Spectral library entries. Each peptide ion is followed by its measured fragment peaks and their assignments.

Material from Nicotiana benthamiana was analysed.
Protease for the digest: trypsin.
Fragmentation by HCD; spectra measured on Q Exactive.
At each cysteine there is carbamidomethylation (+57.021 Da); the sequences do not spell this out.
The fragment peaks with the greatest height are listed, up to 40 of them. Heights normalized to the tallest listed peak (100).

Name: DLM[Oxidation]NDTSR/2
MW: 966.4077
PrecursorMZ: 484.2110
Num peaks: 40
171.08 15 TS-18 internal
175.12 50 y1
179.55 12
183.08 13
183.11 13
189.09 12 TS internal
190.05 29
200.10 18
201.12 100 a2
217.08 12 DT internal
223.16 13
229.12 17 b2
236.93 10
244.17 17
262.15 30 y2
338.60 13
346.89 31
363.20 29 y3
371.80 13
372.84 13
376.16 14 b3
389.81 27
390.85 18
411.85 13
447.81 23
465.82 26
467.30 16
478.23 26 y4
592.27 83 y5
652.35 15
675.31 45 y6-64
739.31 59 y6
747.64 15
765.39 29
766.40 45
767.38 16
778.36 25
862.38 21
863.36 15
877.42 13
Conf.: firm, 99%

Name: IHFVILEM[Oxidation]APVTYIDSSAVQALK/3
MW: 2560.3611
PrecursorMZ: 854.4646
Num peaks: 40
169.13 39
175.12 30
183.15 30
199.18 32
211.14 25
221.13 27
227.17 31
228.13 27
244.09 29
249.12 53
251.15 24 b2
265.12 25
280.16 28
298.21 48
357.17 34
362.21 29
398.22 25 b3
610.37 31 b5
633.29 63
717.35 23
723.45 30 b6
732.36 39
803.45 29 y8
852.49 23 b7
890.43 34
902.43 25
918.48 100 y9
973.47 32
999.54 31 b8
1019.47 37
1031.57 61 y10
1032.59 32
1070.56 79 b9
1114.67 58
1132.59 61
1133.61 33
1194.63 27 y11
1295.68 52 y12
1346.61 25
1491.79 24 y14
Conf.: firm, 99%

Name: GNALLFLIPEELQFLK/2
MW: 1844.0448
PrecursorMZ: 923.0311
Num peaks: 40
159.09 8
169.13 11
171.11 18
172.07 14 b2
173.13 9
175.12 16
183.15 13 IP-28 internal
187.14 9
199.18 7
211.14 14 IP internal
227.10 8 PE internal
242.15 13 LQ internal
243.11 40 b3
311.17 16
328.19 12 a4
339.16 12 b4-17
356.19 21 b4
374.24 7 LLF internal
424.25 15
452.25 14 b5-17
469.28 10 b5
535.32 12 y4
571.32 13
597.29 12 PEELQ internal
599.32 16 b6-17
616.34 13 b6
619.32 8
652.32 7
712.40 15 b7-17
716.37 13
744.36 13
777.45 10 y6
829.46 10
857.42 13
942.52 9
1003.54 100 y8
1116.62 43 y9
1229.72 27 y10
1376.78 41 y11
1489.85 15 y12
Conf.: firm, 98%

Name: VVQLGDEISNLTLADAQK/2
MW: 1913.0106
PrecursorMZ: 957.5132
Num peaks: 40
171.15 31 a2
197.13 8
199.14 33 b2
214.15 16 QL-28 internal
228.13 15 VQ internal
242.15 13 QL internal
256.13 6
258.14 6 y2-17
275.17 9 y2
302.10 6 GDE internal
327.20 100 b3
341.22 7 VQL internal
346.21 20 y3
397.17 14
414.20 7 QLGD internal
415.18 9 LGDE internal
440.29 12 b4
461.23 28 y4
526.21 14
532.27 38 y5
543.24 7
645.35 26 y6
656.33 5
741.37 13 b7
746.40 37 y7
849.44 20 y16-18^2
854.46 5 b8
858.44 5 y16^2
859.49 17 y8
973.53 20 y9
1043.54 5
1060.56 76 y10
1173.65 33 y11
1302.69 21 y12
1356.58 5
1417.72 16 y13
1457.72 6 y14-17
1474.73 72 y14
1587.82 36 y15
1698.85 8 y16-17
Conf.: firm, 99%

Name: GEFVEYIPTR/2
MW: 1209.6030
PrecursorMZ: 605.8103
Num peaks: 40
158.09 3 y1-17
159.08 13 a2
173.09 4
173.13 6
175.12 18 y1
185.16 3
187.07 26 b2
187.14 14
201.12 8 VE-28 internal
215.14 6
219.15 24 FV-28 internal
223.11 3
226.12 4
229.12 7 VE internal
235.11 9
247.14 11 FV internal
251.15 4
289.12 6
334.14 38 b3
356.19 12 y3-17
372.22 7
373.22 39 y3
405.21 4 a4
433.21 5 b4
460.25 4
466.76 6
486.30 19 y4
562.26 4 b5
587.35 6
600.33 3
649.37 49 y5
760.40 7 y6-18
761.41 4
770.43 7
778.41 100 y6
877.48 32 y7
933.49 4
949.47 4
996.46 5
1024.54 14 y8
Conf.: firm, 99%

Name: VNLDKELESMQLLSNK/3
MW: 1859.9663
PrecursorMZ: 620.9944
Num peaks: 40
157.13 15
169.10 16
171.11 17
173.13 40
175.12 29
197.09 15 b2-17
199.18 15
200.14 14
201.12 21
214.12 40 b2
215.14 17
226.12 17
243.13 35
260.10 15
261.16 19 y2
263.10 23
272.17 49
286.14 15
320.12 53
348.19 55 y3
356.22 14
387.20 17
405.21 26
461.27 48 y4
506.27 20
574.36 42 y5
637.31 15
685.39 25 y6-17
686.42 26
694.33 94
699.37 14 b6
702.42 30 y6
785.49 36
786.50 17
807.42 100
881.45 20 y15^2
884.56 17
920.49 32 y8
977.52 23
1028.53 18 b9
Conf.: firm, 99%